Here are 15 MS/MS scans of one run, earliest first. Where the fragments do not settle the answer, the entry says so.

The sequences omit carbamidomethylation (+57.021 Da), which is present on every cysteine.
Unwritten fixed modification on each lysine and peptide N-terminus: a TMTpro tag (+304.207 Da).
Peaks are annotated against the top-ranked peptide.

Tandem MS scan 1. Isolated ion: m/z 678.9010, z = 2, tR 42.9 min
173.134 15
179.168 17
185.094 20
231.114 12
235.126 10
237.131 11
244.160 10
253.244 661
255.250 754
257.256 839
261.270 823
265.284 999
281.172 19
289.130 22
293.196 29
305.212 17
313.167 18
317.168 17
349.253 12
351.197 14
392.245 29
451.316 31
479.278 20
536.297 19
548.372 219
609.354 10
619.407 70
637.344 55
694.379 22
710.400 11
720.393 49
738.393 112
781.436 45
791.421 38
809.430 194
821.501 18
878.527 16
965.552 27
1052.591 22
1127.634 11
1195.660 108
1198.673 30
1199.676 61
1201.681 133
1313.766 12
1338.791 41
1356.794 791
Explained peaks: -
Potential peptides: none found

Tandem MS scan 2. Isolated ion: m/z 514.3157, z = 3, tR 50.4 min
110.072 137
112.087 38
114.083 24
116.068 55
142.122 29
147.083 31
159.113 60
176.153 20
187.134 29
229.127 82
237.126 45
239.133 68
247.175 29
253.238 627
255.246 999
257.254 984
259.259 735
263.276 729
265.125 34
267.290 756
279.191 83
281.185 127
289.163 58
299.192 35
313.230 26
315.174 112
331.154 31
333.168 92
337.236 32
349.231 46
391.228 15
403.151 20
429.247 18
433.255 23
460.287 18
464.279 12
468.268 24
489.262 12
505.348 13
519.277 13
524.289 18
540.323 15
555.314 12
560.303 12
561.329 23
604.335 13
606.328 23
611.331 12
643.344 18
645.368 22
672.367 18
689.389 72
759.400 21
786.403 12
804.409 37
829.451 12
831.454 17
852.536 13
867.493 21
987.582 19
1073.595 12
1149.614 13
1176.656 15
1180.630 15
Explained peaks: {"229.127": "y2-17", "689.389": "y6", "112.087": "imm R-17", "804.409": "y7", "561.329": "y5", "460.287": "y4", "672.367": "y6-17", "852.536": "b2", "786.403": "y7-18"}
Potential peptides:
1) KDQTLTAR (good)
Chemical formula: C54[13C]14H119N15[15N]4O20
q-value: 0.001

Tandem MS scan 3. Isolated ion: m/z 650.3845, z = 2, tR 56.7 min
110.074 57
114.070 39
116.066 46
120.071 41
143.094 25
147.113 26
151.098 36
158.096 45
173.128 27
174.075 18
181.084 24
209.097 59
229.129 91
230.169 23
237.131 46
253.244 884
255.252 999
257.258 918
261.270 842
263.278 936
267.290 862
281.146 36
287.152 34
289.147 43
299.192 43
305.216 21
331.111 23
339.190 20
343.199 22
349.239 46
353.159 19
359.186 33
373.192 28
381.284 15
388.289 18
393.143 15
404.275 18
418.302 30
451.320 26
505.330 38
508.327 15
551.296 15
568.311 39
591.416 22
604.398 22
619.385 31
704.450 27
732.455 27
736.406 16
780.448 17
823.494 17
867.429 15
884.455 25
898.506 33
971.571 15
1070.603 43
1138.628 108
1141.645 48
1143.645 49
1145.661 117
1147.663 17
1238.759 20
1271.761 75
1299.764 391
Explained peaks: -
Potential peptides: none found

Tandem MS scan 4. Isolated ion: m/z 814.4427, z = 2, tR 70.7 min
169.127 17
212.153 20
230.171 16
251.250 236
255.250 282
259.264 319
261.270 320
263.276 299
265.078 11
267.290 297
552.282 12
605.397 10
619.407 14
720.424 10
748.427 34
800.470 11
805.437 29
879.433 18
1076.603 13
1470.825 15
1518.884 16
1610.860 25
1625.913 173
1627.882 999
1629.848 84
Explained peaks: {"1627.882": "parent", "805.437": "parent-18^2", "879.433": "b5", "1076.603": "y8", "552.282": "b2", "605.397": "y3"}
Potential peptides:
1) SCPVMSGGPK (fair)

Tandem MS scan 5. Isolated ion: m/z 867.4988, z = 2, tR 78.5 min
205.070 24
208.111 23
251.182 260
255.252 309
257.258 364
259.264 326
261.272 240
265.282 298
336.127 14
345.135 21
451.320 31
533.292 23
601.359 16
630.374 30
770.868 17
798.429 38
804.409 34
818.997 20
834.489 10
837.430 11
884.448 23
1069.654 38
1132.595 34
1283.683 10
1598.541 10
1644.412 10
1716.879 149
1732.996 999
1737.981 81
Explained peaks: -
Potential peptides: unassigned

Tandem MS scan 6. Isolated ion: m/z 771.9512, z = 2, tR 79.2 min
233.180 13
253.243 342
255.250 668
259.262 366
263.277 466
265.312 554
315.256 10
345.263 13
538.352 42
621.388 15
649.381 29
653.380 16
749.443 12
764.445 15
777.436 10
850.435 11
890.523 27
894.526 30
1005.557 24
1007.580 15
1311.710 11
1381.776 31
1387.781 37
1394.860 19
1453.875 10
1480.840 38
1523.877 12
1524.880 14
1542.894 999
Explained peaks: {"538.352": "y2", "890.523": "b5", "777.436": "b4"}
Potential peptides:
1) CLAQINSK with an M+1 precursor (speculative)
2) QSWALDSK (speculative)

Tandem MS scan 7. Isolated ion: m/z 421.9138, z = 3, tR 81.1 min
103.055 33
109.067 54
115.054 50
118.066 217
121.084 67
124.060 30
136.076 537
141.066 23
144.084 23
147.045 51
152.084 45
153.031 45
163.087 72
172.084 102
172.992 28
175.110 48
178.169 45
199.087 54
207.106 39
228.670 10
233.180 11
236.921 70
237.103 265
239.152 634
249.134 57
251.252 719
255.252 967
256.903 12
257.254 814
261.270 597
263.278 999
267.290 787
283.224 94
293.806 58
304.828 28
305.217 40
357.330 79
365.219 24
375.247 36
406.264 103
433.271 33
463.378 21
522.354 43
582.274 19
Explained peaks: -
Potential peptides: not identified

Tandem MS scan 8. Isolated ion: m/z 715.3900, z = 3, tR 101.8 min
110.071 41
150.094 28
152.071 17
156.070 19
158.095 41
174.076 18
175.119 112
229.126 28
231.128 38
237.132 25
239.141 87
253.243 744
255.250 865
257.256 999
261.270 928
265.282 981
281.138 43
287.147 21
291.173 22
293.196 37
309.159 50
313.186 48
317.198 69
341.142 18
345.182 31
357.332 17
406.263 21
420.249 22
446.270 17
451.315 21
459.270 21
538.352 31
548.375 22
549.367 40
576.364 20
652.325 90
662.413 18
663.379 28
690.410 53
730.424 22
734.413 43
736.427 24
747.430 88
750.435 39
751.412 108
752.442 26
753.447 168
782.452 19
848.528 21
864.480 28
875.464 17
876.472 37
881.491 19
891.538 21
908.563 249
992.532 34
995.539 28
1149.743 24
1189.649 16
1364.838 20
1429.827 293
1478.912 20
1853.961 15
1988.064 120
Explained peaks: {"908.563": "y5", "175.119": "y1", "652.325": "b3", "158.095": "y1-17", "864.480": "b5", "406.263": "b1", "891.538": "y5-17", "446.270": "y5-17^2"}
Potential peptides:
1) TMDVIAEGDPGFKR (tentative)

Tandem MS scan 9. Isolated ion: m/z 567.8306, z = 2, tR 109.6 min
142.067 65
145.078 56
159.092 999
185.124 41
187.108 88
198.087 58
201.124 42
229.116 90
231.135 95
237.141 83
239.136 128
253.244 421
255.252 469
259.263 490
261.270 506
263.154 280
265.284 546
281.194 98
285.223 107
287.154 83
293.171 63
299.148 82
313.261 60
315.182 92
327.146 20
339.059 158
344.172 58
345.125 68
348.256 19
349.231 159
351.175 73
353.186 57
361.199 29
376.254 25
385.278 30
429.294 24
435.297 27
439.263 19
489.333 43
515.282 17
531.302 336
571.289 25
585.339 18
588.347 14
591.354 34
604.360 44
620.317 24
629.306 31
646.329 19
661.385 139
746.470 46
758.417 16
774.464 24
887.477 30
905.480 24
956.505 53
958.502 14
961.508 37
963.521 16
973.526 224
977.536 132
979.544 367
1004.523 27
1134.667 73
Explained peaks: {"159.092": "imm W", "531.302": "y4", "661.385": "b4", "344.172": "y2-17", "746.470": "a5", "604.360": "b3", "489.333": "b2", "629.306": "y5-17", "361.199": "y2", "376.254": "b1", "774.464": "b5", "348.256": "a1", "646.329": "y5"}
Potential peptides:
1) ALDGLWR (tentative)

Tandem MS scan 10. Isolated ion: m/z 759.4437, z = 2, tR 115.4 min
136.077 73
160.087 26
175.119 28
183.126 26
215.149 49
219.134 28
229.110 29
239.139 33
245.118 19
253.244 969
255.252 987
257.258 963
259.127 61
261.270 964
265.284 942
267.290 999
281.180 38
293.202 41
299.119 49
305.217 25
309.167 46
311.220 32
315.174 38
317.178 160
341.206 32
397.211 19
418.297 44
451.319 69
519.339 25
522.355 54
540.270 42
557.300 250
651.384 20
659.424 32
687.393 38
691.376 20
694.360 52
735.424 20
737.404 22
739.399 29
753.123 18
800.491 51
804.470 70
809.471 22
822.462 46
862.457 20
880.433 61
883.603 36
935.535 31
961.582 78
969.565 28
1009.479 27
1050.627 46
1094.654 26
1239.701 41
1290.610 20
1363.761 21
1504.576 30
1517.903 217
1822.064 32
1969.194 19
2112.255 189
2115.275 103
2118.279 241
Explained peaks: {"557.300": "y5", "961.582": "b6", "418.297": "b1", "540.270": "y5-17", "175.119": "y1", "519.339": "b2", "245.118": "y2-17"}
Potential peptides:
1) LTLLTDPPTSR (speculative)

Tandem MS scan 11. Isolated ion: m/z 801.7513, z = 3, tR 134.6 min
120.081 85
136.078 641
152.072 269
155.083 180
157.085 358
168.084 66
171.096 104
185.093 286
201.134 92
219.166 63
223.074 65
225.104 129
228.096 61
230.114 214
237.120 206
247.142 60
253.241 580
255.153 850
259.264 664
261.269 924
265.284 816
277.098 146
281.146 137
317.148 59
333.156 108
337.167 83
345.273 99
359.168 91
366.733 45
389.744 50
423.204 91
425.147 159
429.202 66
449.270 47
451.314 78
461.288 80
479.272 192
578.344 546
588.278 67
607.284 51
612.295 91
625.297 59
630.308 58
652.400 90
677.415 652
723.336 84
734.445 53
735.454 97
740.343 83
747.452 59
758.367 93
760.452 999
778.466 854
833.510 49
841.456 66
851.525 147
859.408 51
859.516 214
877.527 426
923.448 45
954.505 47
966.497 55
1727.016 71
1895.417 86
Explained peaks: -
Potential peptides: unassigned

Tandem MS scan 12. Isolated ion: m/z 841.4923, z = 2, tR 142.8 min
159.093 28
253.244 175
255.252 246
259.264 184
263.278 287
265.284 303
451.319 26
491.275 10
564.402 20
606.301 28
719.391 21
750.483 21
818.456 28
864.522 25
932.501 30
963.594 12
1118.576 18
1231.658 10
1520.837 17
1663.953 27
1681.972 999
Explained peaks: {"1681.972": "parent", "932.501": "b7", "818.456": "b5", "451.319": "y1", "864.522": "y6", "750.483": "y4", "719.391": "b4", "963.594": "y7", "1231.658": "b10"}
Potential peptides:
1) AVEDVGGEIGK (tentative)
2) AVEDVGGEGIK (speculative)

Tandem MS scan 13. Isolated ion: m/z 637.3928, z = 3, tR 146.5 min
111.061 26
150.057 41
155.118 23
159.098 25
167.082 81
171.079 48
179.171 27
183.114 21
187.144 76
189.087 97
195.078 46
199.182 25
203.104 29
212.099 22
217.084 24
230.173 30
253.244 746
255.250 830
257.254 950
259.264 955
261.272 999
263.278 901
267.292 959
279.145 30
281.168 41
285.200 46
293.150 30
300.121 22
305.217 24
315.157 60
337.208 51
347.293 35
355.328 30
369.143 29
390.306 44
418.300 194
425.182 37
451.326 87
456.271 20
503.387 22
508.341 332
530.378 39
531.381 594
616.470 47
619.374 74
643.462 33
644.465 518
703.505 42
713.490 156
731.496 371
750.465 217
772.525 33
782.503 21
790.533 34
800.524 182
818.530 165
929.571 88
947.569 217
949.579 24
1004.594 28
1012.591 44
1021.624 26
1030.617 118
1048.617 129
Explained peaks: -
Potential peptides: no reliable match
A peptide near this m/z would explain some peaks: LLLSSETLIEGK (3+), giving y2 508.341, b2 531.381, b3 644.465, b4 731.496, y4 750.465, b5 818.530, b6 947.569, b7 1048.617

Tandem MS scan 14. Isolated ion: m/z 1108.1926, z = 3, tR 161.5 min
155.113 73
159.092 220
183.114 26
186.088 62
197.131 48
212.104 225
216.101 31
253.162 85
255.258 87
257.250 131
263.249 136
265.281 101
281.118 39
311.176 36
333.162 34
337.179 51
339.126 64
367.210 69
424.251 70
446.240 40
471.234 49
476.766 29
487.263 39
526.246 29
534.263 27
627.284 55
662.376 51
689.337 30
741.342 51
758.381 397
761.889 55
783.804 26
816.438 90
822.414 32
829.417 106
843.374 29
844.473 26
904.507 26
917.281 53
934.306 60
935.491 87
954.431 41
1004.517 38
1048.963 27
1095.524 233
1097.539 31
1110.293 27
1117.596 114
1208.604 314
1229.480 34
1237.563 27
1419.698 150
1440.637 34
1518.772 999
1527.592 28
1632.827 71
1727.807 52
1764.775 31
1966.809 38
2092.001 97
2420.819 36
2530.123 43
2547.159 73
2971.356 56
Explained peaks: -
Potential peptides: no confident match

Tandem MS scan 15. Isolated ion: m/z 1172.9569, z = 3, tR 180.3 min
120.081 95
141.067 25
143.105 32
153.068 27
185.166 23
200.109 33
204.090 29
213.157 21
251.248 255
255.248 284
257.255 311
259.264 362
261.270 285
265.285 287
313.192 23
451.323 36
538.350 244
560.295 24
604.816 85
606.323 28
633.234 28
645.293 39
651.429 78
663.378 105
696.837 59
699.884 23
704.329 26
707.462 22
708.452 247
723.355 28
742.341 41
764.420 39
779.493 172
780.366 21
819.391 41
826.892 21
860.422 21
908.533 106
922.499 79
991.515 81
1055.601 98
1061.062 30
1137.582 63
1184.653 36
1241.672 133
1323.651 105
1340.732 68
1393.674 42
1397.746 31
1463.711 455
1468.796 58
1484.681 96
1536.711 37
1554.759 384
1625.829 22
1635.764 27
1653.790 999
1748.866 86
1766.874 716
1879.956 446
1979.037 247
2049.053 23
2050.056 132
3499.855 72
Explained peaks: -
Potential peptides: no confident match

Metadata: Material from Cricetulus griseus was analysed. The peptides result from digestion with trypsin. The mass spectrometer used for acquisition was timsTOF Pro.